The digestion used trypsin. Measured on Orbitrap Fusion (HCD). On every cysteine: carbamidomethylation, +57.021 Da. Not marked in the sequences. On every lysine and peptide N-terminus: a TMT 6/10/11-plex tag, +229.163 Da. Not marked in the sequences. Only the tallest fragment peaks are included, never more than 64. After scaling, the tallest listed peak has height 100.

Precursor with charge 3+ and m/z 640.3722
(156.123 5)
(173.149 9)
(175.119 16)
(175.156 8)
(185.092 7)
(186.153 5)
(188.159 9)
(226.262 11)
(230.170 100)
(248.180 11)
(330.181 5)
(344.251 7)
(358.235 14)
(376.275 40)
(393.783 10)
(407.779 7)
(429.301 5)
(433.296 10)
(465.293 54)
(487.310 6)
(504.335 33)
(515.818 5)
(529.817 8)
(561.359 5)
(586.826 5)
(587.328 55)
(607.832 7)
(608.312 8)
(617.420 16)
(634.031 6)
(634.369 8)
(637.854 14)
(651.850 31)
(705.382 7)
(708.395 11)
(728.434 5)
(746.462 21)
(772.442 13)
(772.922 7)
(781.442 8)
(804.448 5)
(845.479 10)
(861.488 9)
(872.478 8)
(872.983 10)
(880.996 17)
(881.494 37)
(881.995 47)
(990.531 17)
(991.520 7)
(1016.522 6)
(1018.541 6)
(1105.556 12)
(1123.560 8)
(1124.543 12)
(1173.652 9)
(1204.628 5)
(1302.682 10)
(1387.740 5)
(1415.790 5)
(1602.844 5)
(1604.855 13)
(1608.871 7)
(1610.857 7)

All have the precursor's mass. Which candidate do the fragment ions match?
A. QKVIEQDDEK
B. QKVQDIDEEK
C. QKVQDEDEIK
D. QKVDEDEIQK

QKVDEDEIQK (D). Compare the matched b and y ions: 6 for A, 7 for B, 6 for C and 18 for D.

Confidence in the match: 99%
Fragment annotation:
230.170 → whole tag
376.275 → y1
407.779 → b3 2+
465.293 → b4 2+
487.310 → y2-NH3
504.335 → y2
529.817 → b5 2+
587.328 → b6 2+
617.420 → y3
634.369 → precursor-H2O 3+
651.850 → b7 2+
708.395 → b8 2+
746.462 → y4
772.442 → y9-H2O 2+
781.442 → y9 2+
861.488 → y5
990.531 → y6
1105.556 → y7
1173.652 → b6
1204.628 → y8
1302.682 → b7
1415.790 → b8